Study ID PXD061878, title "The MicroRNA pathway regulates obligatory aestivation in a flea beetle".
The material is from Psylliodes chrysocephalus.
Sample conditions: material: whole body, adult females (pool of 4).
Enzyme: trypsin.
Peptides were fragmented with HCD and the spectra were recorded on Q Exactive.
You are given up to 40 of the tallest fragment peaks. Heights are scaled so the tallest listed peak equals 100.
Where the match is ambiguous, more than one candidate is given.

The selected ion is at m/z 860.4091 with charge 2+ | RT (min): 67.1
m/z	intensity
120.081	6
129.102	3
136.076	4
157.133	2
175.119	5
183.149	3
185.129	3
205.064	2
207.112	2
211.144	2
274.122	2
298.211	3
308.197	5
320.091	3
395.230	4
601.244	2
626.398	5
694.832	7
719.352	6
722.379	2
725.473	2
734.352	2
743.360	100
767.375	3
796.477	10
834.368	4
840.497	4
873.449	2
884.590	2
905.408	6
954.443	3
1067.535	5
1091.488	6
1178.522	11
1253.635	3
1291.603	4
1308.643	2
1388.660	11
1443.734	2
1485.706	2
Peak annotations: y_1 = 175.119 | y_5 = 719.352 | y_6 = 834.368 | y_7 = 905.408 | y_8 = 1091.488 | y_9 = 1178.522 | y_10 = 1291.603 | y_11 = 1388.660 | y_11^2+ = 694.832 | y_12 = 1485.706 | y_12^2+ = 743.360 | y_12-H2O^2+ = 734.352 | a_2 = 207.112 | int. PI-CO = 183.149 | int. PI = 211.144 | int. PPI = 308.197 | int. SPPI = 395.230 | imm(F) = 120.081
What it could be:
* FSPPISWADQWTER [99%]
Modified residues: none | Formula: C80H110N20O23 | Monoisotopic mass: 1718.8053 Da | Precursor error: -0.9 ppm | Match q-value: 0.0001 | From protein: Uncharacterized protein (PSYICH_LOCUS9591, A0A9P0GGQ3) | Position in protein: 101-114 | Precursor neutral mass: 1718.804 Da